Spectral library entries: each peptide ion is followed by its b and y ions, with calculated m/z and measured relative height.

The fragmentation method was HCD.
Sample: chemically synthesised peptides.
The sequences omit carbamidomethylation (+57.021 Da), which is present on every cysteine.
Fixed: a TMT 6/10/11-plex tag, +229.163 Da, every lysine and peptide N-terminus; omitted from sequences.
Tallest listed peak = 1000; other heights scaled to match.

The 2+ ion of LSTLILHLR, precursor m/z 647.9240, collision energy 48
175.1190 <780> = y1
288.2030 <150> = y2
343.2543 <250> = b1
425.2619 <140> = y3
430.2863 <250> = b2
531.3340 <610> = b3
538.3460 <100> = y4
644.4180 <1000> = b4
757.5021 <610> = b5
870.5862 <200> = b6
952.5938 <90> = y8

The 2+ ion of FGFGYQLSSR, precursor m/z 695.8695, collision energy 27
175.1190 <690> = y1
262.1510 <130> = y2
349.1830 <150> = y3
377.2386 <1000> = b1
434.2601 <320> = b2
462.2671 <110> = y4
581.3285 <290> = b3
590.3256 <90> = y5
638.3500 <210> = b4
753.3890 <50> = y6
801.4133 <140> = b5
810.4105 <190> = y7
929.4719 <270> = b6
957.4789 <80> = y8
1014.5003 <350> = y9
1042.5559 <190> = b7
1129.5880 <90> = b8
1216.6200 <70> = b9

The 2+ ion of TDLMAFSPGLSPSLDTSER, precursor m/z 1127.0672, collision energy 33
175.1190 <286> = y1
331.2179 <143> = b1
446.2448 <1000> = b2
492.2412 <929> = y4
559.3289 <571> = b3
607.2682 <71> = y5
690.3694 <714> = b4
761.4065 <786> = b5
904.4371 <357> = y8
908.4749 <714> = b6
991.4691 <214> = y9
995.5070 <857> = b7
1161.5746 <71> = y11
1258.6273 <857> = y12
1262.6653 <143> = b10
1345.6594 <428> = y13
1349.6973 <214> = b11
1492.7278 <286> = y14
1563.7649 <286> = y15
1694.8054 <71> = y16
1807.8895 <71> = y17

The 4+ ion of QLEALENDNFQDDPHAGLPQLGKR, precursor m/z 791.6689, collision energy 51
120.0811 <440> = immonium F
175.1190 <150> = y1
358.2288 <770> = b1
464.3005 <110> = y6^2
471.3128 <430> = b2
549.3533 <50> = y8^2
584.8718 <90> = y9^2
589.3983 <30> = y3
600.3555 <1000> = b3
671.3926 <630> = b4
701.9277 <10> = y11^2
702.4824 <30> = y4
784.4766 <140> = b5
830.5410 <10> = y5
913.5192 <50> = b6
927.5937 <130> = y6
1040.6777 <10> = y7
1097.6992 <50> = y8
1142.5891 <10> = b8
1168.7363 <50> = y9

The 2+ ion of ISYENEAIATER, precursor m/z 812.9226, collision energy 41
175.1190 <1000> = y1
304.1616 <100> = y2
343.2543 <390> = b1
405.2092 <70> = y3
430.2863 <280> = b2
476.2463 <110> = y4
589.3304 <60> = y5
593.3496 <150> = b3
660.3675 <190> = y6
722.3922 <220> = b4
789.4101 <30> = y7
836.4351 <170> = b5
903.4531 <90> = y8
965.4777 <170> = b6
1032.4956 <30> = y9
1036.5149 <140> = b7
1282.5909 <50> = y11

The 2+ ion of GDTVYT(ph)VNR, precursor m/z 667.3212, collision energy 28
175.1190 <520> = y1
289.1619 <570> = y2
388.2303 <1000> = y3
402.2186 <650> = b2
503.2663 <160> = b3
602.3347 <340> = b4
765.3980 <210> = b5
932.4237 <120> = y7
1159.5234 <160> = b8

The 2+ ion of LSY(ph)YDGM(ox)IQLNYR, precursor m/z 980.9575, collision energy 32
175.1190 <230> = y1
338.1823 <140> = y2
343.2543 <570> = b1
430.2863 <220> = b2
452.2252 <150> = y3
565.3093 <140> = y4
673.3160 <90> = b3
693.3679 <180> = y5
806.4519 <110> = y6
836.3793 <130> = b4
951.4062 <1000> = b5
1008.4277 <140> = b6
1010.5088 <350> = y8
1125.5358 <30> = y9
1155.4631 <100> = b7
1268.5471 <40> = b8
1288.5990 <50> = y10
1396.6057 <60> = b9
1618.6608 <60> = y12